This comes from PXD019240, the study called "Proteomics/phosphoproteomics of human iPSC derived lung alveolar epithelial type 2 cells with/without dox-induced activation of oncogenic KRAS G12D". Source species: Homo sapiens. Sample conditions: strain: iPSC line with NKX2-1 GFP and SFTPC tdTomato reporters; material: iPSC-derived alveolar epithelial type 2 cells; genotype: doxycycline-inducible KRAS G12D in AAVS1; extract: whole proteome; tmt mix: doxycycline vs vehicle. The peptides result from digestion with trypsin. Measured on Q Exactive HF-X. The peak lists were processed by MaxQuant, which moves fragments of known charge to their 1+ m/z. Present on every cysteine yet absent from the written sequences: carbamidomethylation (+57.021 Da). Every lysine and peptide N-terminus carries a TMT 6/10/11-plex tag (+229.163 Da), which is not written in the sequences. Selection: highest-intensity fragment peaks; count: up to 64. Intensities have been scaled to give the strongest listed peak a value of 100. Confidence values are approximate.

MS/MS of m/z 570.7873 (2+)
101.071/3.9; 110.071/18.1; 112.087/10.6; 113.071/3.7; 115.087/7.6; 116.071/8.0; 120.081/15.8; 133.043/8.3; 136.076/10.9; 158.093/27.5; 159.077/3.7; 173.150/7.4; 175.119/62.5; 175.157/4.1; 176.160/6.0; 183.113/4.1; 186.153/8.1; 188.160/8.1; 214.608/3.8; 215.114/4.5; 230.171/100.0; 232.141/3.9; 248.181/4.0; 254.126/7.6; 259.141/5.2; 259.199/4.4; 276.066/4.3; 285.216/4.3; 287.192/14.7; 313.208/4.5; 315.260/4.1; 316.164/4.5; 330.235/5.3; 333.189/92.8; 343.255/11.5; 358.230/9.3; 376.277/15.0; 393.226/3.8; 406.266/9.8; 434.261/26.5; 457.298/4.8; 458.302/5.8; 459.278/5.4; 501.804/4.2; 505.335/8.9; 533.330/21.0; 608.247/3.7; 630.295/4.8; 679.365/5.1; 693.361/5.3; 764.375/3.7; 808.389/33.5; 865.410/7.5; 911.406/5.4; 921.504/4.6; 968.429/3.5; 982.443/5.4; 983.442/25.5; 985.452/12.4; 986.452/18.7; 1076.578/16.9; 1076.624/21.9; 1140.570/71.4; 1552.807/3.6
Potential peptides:
* GFVCDGTR (almost certain, 99%)
Explained intensity: 62% | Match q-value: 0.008
Fragment annotation: 230.171 is intact tag | 333.189 is y3 | 1140.570 is p | 175.119 is y1 | 808.389 is b5 | 158.093 is y1-NH3 | 434.261 is b2 | 533.330 is b3 | 120.081 is immonium F | 287.192 is b1 | 112.087 is immonium R-NH3 | 406.266 is a2 | 505.335 is a3 | 133.043 is immonium C(cam) | 865.410 is b6 | 693.361 is b4 | 259.141 is y2-NH3 | 316.164 is y3-NH3 | 259.199 is a1 | 608.247 is y5